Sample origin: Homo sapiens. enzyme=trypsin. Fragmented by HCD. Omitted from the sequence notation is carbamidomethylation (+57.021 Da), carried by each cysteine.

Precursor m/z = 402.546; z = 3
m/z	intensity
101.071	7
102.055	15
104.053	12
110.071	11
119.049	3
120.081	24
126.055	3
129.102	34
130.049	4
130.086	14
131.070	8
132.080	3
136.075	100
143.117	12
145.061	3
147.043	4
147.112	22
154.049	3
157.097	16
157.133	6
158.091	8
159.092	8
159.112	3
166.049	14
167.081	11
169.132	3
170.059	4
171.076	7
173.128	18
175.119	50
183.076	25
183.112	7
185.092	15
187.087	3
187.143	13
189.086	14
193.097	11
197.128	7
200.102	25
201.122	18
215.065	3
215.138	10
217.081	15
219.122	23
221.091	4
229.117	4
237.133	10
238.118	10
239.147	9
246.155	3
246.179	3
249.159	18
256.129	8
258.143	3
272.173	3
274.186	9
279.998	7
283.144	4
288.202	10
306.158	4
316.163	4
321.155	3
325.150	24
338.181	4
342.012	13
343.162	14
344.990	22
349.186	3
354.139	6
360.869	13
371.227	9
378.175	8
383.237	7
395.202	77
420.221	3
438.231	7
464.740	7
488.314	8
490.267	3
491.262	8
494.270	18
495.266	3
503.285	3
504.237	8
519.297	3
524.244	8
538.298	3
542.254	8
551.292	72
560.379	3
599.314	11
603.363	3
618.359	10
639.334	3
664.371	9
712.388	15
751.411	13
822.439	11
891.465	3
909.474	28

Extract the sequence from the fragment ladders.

The precursor ion (m/z 402.546, charge 3+) has a neutral mass of 1204.616 Da.

Start at 19.018 (water plus a proton) and follow the y series from the C-terminus:
y1 175.119: +156.101 = R
y2 338.181: +163.062 = Y
y3 395.202: +57.021 = G
y4 494.270: +99.068 = V
y5 551.292: +57.022 = G
y6 664.371: +113.079 = L/I
y7 751.411: +87.040 = S
y8 822.439: +71.028 = A
y9 909.474: +87.035 = S
From the end of the y ladder to the whole peptide (MH+): 296.15 = residues left unassigned

b series | from N-terminus | start H+ (1.007):
b2 200.102: +199.095 = tentatively A + Q, order unknown
b? 542.254: +342.152 = residues left unassigned

Across the two ladders, b 200.102 to the complement of y 909.474: 97.05 = P

These singly charged ions give only part of the sequence: <gap 199.095>PSASLGVGYR. L = Leu or Ile.

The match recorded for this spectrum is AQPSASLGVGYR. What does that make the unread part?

AQ weighs 199.096, for the gap of 199.095.
The peptide's calculated mass is 1204.620 Da.

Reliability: high, 99%
Annotated peaks:
175.119 y1
338.181 y2
395.202 y3
494.270 y4
551.292 y5
664.371 y6
751.411 y7
822.439 y8
909.474 y9
200.102 b2
542.254 b6
158.091 y1-NH3
321.155 y2-NH3
378.175 y3-NH3
891.465 y9-H2O
183.076 b2-NH3
524.244 b6-H2O
238.118 PSA-H2O internal
256.129 PSA internal
258.143 SLG internal
343.162 PSAS internal
101.071 imm(Q)
136.075 imm(Y)